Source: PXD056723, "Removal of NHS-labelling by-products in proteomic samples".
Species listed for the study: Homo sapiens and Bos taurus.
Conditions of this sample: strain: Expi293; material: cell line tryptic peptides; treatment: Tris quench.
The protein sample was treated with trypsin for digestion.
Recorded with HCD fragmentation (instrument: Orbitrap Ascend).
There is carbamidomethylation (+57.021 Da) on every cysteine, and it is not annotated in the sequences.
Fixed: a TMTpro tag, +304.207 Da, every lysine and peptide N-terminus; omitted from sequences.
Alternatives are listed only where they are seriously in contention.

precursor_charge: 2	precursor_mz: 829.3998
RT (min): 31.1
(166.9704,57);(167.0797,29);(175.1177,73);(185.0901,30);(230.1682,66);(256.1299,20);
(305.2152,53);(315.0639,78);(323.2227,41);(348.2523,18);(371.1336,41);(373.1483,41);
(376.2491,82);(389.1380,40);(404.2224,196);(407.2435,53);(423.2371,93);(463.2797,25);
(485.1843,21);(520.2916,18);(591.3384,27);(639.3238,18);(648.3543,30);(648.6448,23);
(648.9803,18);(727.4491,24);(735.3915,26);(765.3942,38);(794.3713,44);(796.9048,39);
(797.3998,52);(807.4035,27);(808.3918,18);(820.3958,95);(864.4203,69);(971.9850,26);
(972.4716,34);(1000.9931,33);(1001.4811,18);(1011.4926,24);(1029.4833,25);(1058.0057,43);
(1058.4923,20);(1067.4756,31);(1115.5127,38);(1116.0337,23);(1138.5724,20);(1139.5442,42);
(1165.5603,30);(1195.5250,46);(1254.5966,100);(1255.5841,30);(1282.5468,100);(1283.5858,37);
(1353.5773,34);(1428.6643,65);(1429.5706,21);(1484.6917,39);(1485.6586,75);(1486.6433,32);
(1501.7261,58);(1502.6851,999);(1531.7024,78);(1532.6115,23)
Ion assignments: 175.1177 -> y1 | 404.2224 -> y3 | 794.3713 -> y6 | 1067.4756 -> y9 | 1195.5250 -> y11 | 1282.5468 -> y12 | 376.2491 -> b1 | 463.2797 -> b2 | 591.3384 -> b4 | 648.3543 -> b5 | 735.3915 -> b6 | 864.4203 -> b7 | 1011.4926 -> b8 | 1139.5442 -> b9 | 1254.5966 -> b10 | 348.2523 -> a1 | 820.3958 -> precursor-H2O^2
Proposed sequence: ASGAGSEFQDQTR
Posterior probability: 0.99
Theoretical neutral mass: 1656.8028 Da | Backbone bonds with an ion: 10 of 12 | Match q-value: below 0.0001 | Neutral mass: 1656.785 Da